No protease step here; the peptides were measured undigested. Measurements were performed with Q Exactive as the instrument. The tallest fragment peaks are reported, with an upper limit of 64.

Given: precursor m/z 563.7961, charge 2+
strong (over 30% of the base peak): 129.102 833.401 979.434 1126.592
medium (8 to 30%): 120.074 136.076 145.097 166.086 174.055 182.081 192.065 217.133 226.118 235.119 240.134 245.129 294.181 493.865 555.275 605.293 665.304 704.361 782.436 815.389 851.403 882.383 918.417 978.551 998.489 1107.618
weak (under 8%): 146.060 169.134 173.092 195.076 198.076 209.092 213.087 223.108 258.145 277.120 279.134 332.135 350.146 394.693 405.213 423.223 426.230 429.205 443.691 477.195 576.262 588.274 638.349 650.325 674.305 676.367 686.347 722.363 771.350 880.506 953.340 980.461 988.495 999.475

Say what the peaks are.
- y1, 166.086
- y2, 294.181
- b3, 405.213
- y3, 423.223
- int. FEEA, 477.195
- prec-NH3^2+, 555.275
- b5, 605.293
- a6, 676.367
- b6-H2O, 686.347
- b6, 704.361
- b7-H2O, 815.389
- b7, 833.401
- y8, 998.489

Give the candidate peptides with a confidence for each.
KFEEAVEKF 99%